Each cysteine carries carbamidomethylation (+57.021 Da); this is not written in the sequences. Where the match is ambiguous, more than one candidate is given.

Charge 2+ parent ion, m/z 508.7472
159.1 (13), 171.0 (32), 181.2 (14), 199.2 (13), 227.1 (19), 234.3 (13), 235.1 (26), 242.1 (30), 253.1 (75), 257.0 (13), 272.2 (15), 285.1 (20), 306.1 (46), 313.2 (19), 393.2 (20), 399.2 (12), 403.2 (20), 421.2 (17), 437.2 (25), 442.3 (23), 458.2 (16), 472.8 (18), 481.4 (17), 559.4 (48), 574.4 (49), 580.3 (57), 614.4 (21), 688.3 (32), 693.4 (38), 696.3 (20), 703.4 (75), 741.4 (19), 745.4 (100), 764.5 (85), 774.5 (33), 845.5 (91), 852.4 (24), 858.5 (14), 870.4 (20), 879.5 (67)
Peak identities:
  234.3 y2
  235.1 b2-H2O
  253.1 b2
  306.1 b3-H2O
  437.2 b4
  580.3 y6
  693.4 y7
  696.3 b7
  764.5 y8
  852.4 b9-H2O
  870.4 b9
  879.5 y9
Suggested sequence: HDALAGMSSK (very high, 99%)
Theoretical neutral mass: 1015.4757 Da; Mass error: +4.1 ppm; Explained intensity: 38%; Backbone bonds with an ion: 7 of 9; Measured neutral mass: 1015.480 Da; Residues the ladder does not order: A5-M7

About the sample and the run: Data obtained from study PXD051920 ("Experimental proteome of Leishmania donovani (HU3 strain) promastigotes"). The sample was taken from Leishmania donovani. Experimental condition: strain: HU3; material: promastigote cells; time: mid-logarithmic growth phase; medium: RPMI with 10% fetal bovine serum and hemin. Digestion of the proteins employed trypsin. MS instrument: LTQ Orbitrap Velos. Fragments were measured at unit resolution, so match them within 0.5 m/z.